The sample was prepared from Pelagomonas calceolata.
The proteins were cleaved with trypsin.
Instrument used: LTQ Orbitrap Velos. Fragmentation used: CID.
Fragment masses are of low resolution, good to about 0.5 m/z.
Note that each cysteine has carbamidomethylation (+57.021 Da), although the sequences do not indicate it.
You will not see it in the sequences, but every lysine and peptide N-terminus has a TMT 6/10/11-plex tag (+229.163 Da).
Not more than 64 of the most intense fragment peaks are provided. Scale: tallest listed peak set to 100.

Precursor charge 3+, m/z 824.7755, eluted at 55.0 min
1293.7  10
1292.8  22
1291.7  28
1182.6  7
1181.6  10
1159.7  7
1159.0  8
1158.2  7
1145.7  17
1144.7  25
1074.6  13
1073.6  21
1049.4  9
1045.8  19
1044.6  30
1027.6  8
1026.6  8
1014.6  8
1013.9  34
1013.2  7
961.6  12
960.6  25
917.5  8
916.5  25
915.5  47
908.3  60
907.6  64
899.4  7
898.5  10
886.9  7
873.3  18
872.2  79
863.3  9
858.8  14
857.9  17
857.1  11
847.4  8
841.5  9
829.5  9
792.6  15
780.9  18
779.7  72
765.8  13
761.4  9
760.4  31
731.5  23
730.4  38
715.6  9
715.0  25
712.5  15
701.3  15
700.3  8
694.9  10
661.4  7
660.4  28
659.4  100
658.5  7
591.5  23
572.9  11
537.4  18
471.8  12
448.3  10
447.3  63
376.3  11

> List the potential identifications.
#1 TNSLDSLIAFHEGQAPDAK	0.99

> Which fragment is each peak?
mz,ion
376.3,y1
447.3,y2
448.3,y2 13C
572.9,b9^2
591.5,y9^2
659.4,y4
660.4,y4 13C
700.3,y11^2
715.0,b11^2 or y18^3
730.4,y5
731.5,y5 13C
760.4,b5
761.4,b5 13C
779.7,b12^2
829.5,b6-18
841.5,y6-17
847.4,b6
857.1,y14^2
872.2,b14^2
898.5,y7-17 or b15-18^2
907.6,b15^2
915.5,y7
916.5,y7 13C
960.6,b7
961.6,b7 13C
1013.9,b17^2
1014.6,y17^2
1026.6,y8-18
1044.6,y8
1049.4,b18^2
1073.6,b8
1074.6,b8 13C
1144.7,b9
1145.7,b9 13C
1181.6,y9
1182.6,y9 13C
1291.7,b10
1292.8,b10 13C

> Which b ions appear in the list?
b5, b6, b7, b8, b9, b10, b12, b14, b15, b17 and b18.

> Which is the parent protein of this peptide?
Uncharacterized protein (PCAL00307_LOCUS20891, A0A7S4A6K2), residues 143 to 161.